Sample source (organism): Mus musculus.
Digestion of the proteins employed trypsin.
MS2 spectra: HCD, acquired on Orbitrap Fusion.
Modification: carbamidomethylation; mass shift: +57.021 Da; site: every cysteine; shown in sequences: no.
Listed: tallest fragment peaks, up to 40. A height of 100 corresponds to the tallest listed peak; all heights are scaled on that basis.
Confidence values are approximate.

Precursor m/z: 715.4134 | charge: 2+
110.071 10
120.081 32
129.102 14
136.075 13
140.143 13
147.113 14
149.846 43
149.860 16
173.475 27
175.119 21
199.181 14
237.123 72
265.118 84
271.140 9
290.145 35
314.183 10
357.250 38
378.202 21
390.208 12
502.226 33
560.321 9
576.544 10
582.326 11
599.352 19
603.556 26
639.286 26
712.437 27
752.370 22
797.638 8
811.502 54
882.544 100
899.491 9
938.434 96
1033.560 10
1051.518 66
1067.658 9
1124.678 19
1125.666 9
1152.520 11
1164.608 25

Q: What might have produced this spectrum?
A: SAFK[GG]AVLNQPLK
Est. probability: 99%

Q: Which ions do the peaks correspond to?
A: 882.54 (y(8)); 811.50 (y(7)); 357.25 (y(3)); 120.08 (imm F); 712.44 (y(6)); 1124.68 (y(9)); 599.35 (y(5)); 129.10 (y(1)-H2O); 147.11 (y(1)); 582.33 (y(5)-NH3); 560.32 (int FK[GG]AV)
Looks chimeric with: TYIIGELHPDDR (2+), giving 175.12 (y(1)); 265.12 (b(2)); 290.15 (y(2)); 378.20 (b(3)); 502.23 (y(4)); 639.29 (y(5)); 752.37 (y(6)); 938.43 (y(8)); 1051.52 (y(9)); 1164.61 (y(10))